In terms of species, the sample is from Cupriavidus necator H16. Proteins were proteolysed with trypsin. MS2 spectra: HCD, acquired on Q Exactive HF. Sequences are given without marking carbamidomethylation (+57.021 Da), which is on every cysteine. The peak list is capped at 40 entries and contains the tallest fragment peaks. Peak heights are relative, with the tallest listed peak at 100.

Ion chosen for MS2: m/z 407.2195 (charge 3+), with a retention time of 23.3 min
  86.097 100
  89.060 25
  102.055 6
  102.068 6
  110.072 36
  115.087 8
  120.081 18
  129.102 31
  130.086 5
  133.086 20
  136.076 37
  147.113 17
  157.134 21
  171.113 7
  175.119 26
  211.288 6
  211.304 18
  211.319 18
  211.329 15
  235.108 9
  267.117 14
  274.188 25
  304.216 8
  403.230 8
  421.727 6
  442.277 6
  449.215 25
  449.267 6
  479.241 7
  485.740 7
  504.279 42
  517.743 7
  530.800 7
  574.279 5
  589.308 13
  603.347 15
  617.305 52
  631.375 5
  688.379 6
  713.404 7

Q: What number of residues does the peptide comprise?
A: Its length is 10 residues.

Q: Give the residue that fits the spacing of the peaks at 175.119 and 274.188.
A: Measured gap 99.069 versus residue mass 99.068: a match to valine (V).

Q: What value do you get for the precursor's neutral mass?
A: 1218.637 Da. Working: subtract the proton mass 1.00728 from the m/z, then multiply by 3.

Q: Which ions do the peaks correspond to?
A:
y1 +R: 175.119
y2 +V: 274.188
y3 +E: 403.230
y4 +T: 504.279
y5 +V: 603.347
b3 +ERY: 449.215
b5 +PA: 617.305
a1: 102.055
a5: 589.308
immonium Y: 136.076

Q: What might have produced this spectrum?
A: ERYPAVTEVR
Probability correct: 0.99
Runners-up: none

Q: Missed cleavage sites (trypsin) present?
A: 1 skipped, after R2.

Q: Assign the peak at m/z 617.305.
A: m/z: 617.305 | Ion: b5 | Description: the first 5 residues (ERYPA), charge 1+

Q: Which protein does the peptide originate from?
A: Phosphoribosyltransferase (H16_A2353, Q0K973), residues 119 to 128.

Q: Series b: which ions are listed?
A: b3 and b5.